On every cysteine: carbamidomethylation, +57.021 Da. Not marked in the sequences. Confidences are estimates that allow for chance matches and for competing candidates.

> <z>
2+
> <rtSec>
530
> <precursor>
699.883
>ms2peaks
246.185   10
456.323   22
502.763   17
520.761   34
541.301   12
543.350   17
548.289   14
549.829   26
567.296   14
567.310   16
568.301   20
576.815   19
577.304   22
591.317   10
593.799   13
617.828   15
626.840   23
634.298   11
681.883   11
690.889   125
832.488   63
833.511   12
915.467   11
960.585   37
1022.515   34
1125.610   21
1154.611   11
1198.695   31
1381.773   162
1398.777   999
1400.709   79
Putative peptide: EATHKTSTSPIVK
Certainty: 0.99
PTMs: none | Elemental formula: C60H103N17O21 | Share of listed intensity explained: 74% | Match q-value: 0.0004
Peak identities: {"1398.777": "prec", "690.889": "prec-H2O²⁺", "832.488": "y8", "960.585": "y9", "520.761": "b10²⁺", "1198.695": "y11", "626.840": "b12²⁺", "577.304": "b11²⁺", "456.323": "y4", "568.301": "b11-H2O²⁺", "617.828": "b12-H2O²⁺", "567.296": "b5", "246.185": "y2"}

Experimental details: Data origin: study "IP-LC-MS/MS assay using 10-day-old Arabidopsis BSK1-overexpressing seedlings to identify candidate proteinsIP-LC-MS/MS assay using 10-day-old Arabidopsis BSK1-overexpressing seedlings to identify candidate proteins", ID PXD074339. This one is from Arabidopsis thaliana. The sample: material: seedlings; time: 10 days; extract: anti-GFP immunoprecipitation. Enzymatic digestion was performed using trypsin. For these measurements the instrument was timsTOF Pro and fragmentation was done by CID.